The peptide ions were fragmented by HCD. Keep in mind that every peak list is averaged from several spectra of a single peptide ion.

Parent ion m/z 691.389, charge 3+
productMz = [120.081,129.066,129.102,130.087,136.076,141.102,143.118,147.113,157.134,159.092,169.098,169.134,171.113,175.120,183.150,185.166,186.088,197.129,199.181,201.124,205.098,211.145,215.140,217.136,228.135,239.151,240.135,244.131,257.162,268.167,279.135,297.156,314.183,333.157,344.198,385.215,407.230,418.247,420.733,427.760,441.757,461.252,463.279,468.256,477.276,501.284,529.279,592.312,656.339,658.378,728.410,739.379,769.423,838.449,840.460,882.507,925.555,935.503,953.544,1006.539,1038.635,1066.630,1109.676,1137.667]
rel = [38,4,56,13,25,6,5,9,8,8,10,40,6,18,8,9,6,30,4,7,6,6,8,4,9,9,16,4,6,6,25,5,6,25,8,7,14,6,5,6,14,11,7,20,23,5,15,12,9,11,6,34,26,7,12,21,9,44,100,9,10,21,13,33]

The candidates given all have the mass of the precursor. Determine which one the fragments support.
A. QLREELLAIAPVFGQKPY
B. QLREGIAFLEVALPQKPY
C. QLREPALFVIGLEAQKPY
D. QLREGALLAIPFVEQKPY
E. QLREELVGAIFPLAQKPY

A fits best. Count of matched b and y ions: 17 for A, 3 for B, 3 for C, 3 for D and 5 for E.

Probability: 0.99
Assignments: 279.135: y2, 407.230: y3, 592.312: y5, 739.379: y6, 838.449: y7, 935.503: y8, 468.256: y8++, 1006.539: y9, 656.339: b5, 769.423: b6, 385.215: b6++, 882.507: b7, 441.757: b7++, 953.544: b8, 477.276: b8++, 1066.630: b9, 1137.667: b10, 925.555: a8, 1038.635: a9, 1109.676: a10, 141.102: int(AP-CO), 169.098: int(AP), 169.134: int(PV-CO), 186.088: int(GQ), 197.129: int(PV), 205.098: int(FG), 257.162: int(QK), 268.167: int(APV), 314.183: int(GQK), 333.157: int(FGQ), 344.198: int(PVF), 461.252: int(FGQK), 529.279: int(PVFGQ), 120.081: immonium F, 136.076: immonium Y